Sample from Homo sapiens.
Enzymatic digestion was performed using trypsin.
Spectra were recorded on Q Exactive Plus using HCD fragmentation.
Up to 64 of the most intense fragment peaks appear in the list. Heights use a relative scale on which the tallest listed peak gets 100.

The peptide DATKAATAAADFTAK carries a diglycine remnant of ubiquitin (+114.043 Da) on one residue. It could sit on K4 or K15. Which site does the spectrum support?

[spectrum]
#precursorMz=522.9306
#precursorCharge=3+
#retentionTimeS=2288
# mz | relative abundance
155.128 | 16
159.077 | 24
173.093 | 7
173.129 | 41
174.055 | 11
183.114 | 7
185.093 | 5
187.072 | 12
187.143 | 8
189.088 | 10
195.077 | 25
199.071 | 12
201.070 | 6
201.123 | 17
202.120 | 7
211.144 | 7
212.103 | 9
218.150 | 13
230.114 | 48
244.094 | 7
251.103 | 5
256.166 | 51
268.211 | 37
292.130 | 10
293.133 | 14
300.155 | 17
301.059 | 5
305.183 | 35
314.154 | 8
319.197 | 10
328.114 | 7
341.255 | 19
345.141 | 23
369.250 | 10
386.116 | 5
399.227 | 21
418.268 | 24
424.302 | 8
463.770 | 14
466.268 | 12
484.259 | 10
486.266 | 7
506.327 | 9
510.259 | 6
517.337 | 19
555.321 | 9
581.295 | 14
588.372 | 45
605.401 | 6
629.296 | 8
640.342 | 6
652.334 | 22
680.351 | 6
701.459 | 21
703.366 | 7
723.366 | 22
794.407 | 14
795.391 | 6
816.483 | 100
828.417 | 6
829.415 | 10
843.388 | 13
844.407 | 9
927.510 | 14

So it is K4: DATK(+114.04)AATAAADFTAK. Putting the modification on K4 matches y5 at 581.295, y6 at 652.334 and y7 at 723.366; putting it on K15 does not.

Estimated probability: 99%
Peak annotations:
* 159.077 = a2
* 187.072 = b2
* 201.123 = y2-17
* 218.150 = y2
* 319.197 = y3
* 466.268 = y4
* 510.259 = y11-18^2
* 581.295 = y5
* 640.342 = y12^2
* 652.334 = y6
* 723.366 = y7
* 794.407 = y8
* 844.407 = b8
Likely interfering peptide: TQDIAVISAK (2+), giving b2 230.114, y3 305.183, b3 345.141, y4 418.268, y5 517.337, y6 588.372, y7 701.459, y8 816.483